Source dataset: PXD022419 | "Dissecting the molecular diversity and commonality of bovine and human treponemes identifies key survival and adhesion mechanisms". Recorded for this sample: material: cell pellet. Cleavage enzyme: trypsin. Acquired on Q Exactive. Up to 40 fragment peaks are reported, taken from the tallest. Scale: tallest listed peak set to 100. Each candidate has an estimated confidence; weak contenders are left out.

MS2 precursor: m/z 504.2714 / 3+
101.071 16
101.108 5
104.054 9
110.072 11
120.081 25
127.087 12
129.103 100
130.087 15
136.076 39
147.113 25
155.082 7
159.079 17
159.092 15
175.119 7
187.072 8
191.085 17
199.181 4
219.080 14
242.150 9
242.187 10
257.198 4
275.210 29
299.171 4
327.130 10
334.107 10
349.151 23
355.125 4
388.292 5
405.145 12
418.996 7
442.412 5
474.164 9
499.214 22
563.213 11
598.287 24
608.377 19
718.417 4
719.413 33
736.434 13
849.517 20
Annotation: 147.113 is y1 +K; 275.210 is y2 +K; 388.292 is y3 +I; 608.377 is y5 +GY; 736.434 is y6 +Q; 849.517 is y7 +I; 219.080 is b2 +M[+15.9949]A; 334.107 is b3 +D; 405.145 is b4 +A; 563.213 is b6 +SA; 129.103 is y1-H2O; 130.087 is y1-NH3; 257.198 is y2-H2O; 719.413 is y6-NH3; 155.082 is b2-CH4SO; 474.164 is b5-H2O; 499.214 is b6-CH4SO; 598.287 is b7-CH4SO; 191.085 is a2; 187.072 is AD internal; 242.150 is IQ internal; 242.187 is IK internal; 299.171 is IQG internal; 349.151 is QGY internal; 101.071 is immonium Q; 101.108 is immonium K; 104.054 is immonium M; 136.076 is immonium Y
Sequences that fit: {"M[+15.9949]ADASAVIQGYIKK": "99%"}
Elemental formula: C66H111N17O21S
Calculated mass: 1509.7861 Da
Backbone bonds with an ion: 10 of 13
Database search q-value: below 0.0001
Measured neutral mass: 1509.792 Da
Order not shown by the fragments: M1-A2, S5-A6, G10-Y11